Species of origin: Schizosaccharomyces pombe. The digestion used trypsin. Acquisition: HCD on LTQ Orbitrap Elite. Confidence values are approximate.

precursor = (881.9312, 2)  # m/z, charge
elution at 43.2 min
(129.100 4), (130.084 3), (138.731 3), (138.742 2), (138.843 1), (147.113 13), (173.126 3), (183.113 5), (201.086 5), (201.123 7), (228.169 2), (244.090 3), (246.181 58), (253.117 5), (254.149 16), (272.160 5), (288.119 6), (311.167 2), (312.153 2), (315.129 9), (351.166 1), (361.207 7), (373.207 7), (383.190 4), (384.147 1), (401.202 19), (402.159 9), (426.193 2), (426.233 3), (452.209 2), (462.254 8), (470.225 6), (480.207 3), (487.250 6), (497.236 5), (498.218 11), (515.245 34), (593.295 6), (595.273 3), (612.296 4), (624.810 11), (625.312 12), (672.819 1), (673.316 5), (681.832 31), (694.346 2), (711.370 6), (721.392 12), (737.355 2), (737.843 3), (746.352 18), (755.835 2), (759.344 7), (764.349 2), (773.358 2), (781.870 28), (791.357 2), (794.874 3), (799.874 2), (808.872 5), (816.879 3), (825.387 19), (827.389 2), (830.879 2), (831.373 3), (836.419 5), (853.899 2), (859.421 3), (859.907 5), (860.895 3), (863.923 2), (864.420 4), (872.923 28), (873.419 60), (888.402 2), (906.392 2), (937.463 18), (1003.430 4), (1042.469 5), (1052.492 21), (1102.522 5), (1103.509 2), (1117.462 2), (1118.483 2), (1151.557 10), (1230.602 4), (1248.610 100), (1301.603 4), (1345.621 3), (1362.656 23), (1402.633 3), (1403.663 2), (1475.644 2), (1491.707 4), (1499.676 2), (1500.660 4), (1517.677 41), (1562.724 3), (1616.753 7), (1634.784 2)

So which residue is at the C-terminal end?
Lysine, symbol K.

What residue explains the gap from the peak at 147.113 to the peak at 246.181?
The spacing comes out at 99.068. That corresponds to valine (V), residue mass 99.068.

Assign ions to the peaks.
[(130.084, "y1-NH3"), (147.113, "y1"), (173.126, "a2"), (183.113, "b2-H2O"), (201.086, "int AE"), (201.123, "b2"), (228.169, "y2-H2O"), (244.090, "int EN"), (246.181, "y2"), (254.149, "b3-H2O"), (272.160, "b3"), (288.119, "int SAE"), (312.153, "int PVD"), (315.129, "int AEN"), (361.207, "y3"), (373.207, "a4"), (383.190, "b4-H2O"), (401.202, "b4"), (402.159, "int SAEN"), (462.254, "y4"), (487.250, "a5"), (497.236, "b5-H2O"), (498.218, "b5-NH3"), (515.245, "b5"), (593.295, "y5"), (595.273, "b6-NH3"), (612.296, "b6"), (624.810, "y11^2"), (625.312, "y11^2 13C"), (672.819, "y12-H2O^2"), (673.316, "y12-NH3^2"), (681.832, "y12^2"), (694.346, "b7-NH3"), (711.370, "b7"), (721.392, "y6"), (737.355, "y13-H2O^2"), (737.843, "y13-NH3^2"), (746.352, "y13^2"), (759.344, "b14^2"), (773.358, "y14-NH3^2"), (781.870, "y14^2"), (799.874, "b15-H2O^2"), (808.872, "b15^2"), (816.879, "y15-NH3^2"), (825.387, "y15^2"), (836.419, "y7"), (872.923, "precursor-H2O^2"), (873.419, "precursor-NH3^2"), (937.463, "y8"), (1042.469, "b10"), (1052.492, "y9"), (1151.557, "y10"), (1230.602, "y11-H2O"), (1248.610, "y11"), (1301.603, "b12"), (1345.621, "y12-NH3"), (1362.656, "y12"), (1491.707, "y13"), (1499.676, "b14-H2O"), (1500.660, "b14-NH3"), (1517.677, "b14"), (1562.724, "y14"), (1616.753, "b15")]

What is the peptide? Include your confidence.
LSAENPVDTDKMTDVK, probability 99%

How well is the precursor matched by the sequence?
m/z calculated: 881.9300. Resulting error: +1.3 ppm.

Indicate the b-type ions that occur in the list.
b2, b3, b4, b5, b6, b7, b10, b12, b14 and b15.